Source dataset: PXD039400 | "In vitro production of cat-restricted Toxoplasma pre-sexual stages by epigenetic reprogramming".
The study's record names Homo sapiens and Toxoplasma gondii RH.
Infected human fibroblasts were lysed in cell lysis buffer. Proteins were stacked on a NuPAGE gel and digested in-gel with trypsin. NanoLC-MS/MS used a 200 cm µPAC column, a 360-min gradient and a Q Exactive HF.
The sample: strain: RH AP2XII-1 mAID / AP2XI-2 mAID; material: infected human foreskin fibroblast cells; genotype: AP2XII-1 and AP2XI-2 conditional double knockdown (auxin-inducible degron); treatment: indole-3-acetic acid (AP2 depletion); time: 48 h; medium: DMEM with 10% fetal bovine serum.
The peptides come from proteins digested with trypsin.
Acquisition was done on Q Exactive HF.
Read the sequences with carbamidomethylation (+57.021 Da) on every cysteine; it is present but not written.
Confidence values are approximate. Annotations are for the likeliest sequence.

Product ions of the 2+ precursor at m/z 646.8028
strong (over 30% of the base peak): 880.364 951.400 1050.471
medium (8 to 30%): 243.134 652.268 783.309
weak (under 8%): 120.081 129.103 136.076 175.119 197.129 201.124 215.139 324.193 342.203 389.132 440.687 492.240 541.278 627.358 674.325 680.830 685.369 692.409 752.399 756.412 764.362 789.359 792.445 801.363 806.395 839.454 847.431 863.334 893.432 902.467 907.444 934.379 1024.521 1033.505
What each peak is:
| m/z | ion |
|---|---|
| 880.364 | y(6) |
| 951.400 | y(7) |
| 1050.471 | y(8) |
| 783.309 | y(5) |
| 652.268 | y(4) |
| 243.134 | b(2) |
| 215.139 | a(2) |
| 440.687 | y(6)++ |
| 175.119 | y(1) |
| 863.334 | y(6)-NH3 |
| 324.193 | b(3)-H2O |
| 342.203 | b(3) |
| 389.132 | internal-PMC |
| 934.379 | y(7)-NH3 |
| 492.240 | y(3) |
| 801.363 | b(7) |
Top hit: ELVAPMCMWR (prob. 99%)
PTMs: only the fixed ones; Molecular formula: C56H89N15O14S3; Calculated mass: 1291.5876 Da